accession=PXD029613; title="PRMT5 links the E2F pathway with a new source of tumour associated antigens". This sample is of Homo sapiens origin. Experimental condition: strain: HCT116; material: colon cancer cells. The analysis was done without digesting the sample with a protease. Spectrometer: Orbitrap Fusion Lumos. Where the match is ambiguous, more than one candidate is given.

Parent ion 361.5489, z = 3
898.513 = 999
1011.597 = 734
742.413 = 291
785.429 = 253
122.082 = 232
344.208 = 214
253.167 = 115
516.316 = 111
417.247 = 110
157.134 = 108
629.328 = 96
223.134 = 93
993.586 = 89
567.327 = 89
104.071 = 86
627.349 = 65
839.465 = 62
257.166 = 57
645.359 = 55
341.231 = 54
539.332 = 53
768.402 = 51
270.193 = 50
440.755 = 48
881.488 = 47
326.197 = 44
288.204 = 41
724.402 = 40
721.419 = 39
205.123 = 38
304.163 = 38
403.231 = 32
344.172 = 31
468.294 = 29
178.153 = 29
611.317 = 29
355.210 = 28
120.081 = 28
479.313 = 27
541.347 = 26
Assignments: 288.204 y2 +RL, 417.247 y3 +E, 516.316 y4 +V, 645.359 y5 +E, 742.413 y6 +P, 898.513 y7 +R, 1011.597 y8 +L, 341.231 b3 +ALR, 567.327 b5 +PE, 270.193 y2-H2O, 627.349 y5-H2O, 724.402 y6-H2O, 881.488 y7-NH3, 440.755 y7-H2O++, 993.586 y8-H2O, 157.134 a2, 539.332 a5, 611.317 int PEVER
Peptide: ALRPEVERL
Assignment confidence: 99%
PTMs: none
Chemical formula: C47H83N15O14
Calculated monoisotopic mass: 1081.6244 Da
Share of listed intensity explained: 65%
Backbone bonds with an ion: 7 of 8
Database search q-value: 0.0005
Taxon: Homo sapiens